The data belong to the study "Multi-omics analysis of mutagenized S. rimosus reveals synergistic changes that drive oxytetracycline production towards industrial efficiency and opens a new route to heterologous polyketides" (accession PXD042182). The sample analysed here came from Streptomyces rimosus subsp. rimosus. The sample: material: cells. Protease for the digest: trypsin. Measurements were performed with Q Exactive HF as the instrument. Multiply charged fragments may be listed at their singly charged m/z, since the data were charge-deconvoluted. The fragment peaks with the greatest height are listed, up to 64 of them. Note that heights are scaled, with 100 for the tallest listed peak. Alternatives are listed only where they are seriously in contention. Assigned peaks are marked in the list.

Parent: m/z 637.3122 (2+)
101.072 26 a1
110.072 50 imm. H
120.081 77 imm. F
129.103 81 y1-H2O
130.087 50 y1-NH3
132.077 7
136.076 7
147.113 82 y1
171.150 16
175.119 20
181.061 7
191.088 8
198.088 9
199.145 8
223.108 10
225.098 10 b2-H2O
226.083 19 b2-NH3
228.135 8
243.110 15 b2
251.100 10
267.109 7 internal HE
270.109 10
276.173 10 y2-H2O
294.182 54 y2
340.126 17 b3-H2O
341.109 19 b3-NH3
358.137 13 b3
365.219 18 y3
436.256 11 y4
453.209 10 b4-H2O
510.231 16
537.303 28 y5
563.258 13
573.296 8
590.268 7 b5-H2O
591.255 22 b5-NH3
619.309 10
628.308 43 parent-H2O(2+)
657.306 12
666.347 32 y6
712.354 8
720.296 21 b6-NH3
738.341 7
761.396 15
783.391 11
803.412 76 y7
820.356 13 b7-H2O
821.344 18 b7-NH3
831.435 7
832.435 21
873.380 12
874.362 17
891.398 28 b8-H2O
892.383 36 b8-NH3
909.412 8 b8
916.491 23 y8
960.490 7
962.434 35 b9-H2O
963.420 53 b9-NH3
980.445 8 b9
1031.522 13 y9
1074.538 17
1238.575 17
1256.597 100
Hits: {"QNDLHETAAFK": "99%"}
Mods: none | Elemental formula: C55H84N16O19 | Cleavages seen: 9 of 10 | Organism: Streptomyces rimosus